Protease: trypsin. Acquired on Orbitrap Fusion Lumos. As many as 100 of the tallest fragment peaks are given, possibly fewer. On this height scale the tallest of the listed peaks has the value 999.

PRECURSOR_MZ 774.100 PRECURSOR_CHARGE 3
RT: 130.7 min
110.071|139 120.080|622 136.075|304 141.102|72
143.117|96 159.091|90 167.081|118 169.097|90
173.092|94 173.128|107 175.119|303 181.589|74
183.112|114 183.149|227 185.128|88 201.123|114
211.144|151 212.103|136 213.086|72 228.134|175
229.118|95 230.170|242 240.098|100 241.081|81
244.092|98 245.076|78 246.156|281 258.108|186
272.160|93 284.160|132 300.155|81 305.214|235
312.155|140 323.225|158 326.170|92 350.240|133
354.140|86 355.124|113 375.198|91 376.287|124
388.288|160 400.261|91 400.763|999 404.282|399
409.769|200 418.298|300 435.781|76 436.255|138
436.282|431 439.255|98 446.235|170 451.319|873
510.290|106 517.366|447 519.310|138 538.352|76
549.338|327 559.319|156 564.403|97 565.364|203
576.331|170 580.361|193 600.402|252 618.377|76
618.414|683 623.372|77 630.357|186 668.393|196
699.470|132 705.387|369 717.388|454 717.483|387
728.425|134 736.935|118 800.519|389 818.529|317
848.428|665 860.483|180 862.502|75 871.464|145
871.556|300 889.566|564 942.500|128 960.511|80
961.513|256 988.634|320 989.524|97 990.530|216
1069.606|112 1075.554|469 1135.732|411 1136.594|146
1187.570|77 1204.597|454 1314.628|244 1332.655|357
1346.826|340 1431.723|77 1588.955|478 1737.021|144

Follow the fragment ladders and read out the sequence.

From precursor m/z 774.100 and charge 3+, the neutral mass comes to 2319.278 Da.

Reading from the C-terminal end, the y series starts at water plus a proton (19.018):
y1 175.119: +156.101 = R
y2 246.156: +71.037 = A
y3 375.198: +129.042 = E
y4 446.235: +71.037 = A
y5 559.319: +113.084 = L/I
y6 630.357: +71.038 = A
y7 717.388: +87.031 = S
y8 848.428: +131.040 = M
y9 961.513: +113.085 = L/I
y10 1075.554: +114.041 = N
y11 1204.597: +129.043 = E
y12 1332.655: +128.058 = Q
y13 1431.723: +99.068 = V
Last y ion to whole peptide (MH+): 888.56 = unidentified residues

b ions read from the N-terminal end; the starting point is a proton (1.007):
b1 404.282: +403.275 = V with the terminal +304.21
b2 517.366: +113.084 = L/I
b3 618.414: +101.048 = T
b4 717.483: +99.069 = V
b5 818.529: +101.046 = T
b6 889.566: +71.037 = A
b7 988.634: +99.068 = V

This spectrum was matched to [+304.2071]-VLTVTAVQENLMSALAEAR, which has a computed mass of 2319.279 Da. The masses do not tell L from I, so that choice is not read from the ladders.

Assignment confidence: almost certain
Annotation:
  175.119 y1
  246.156 y2
  272.160 internal-VTA
  305.214 cleaved tag
  375.198 y3
  376.287 a1
  404.282 b1
  446.235 y4
  517.366 b2
  559.319 y5
  600.402 b3-H2O
  618.414 b3
  630.357 y6
  699.470 b4-H2O
  717.388 y7
  717.483 b4
  800.519 b5-H2O
  818.529 b5
  848.428 y8
  871.556 b6-H2O
  889.566 b6
  961.513 y9
  988.634 b7
  1075.554 y10
  1187.570 y11-NH3
  1204.597 y11
  1332.655 y12
  1431.723 y13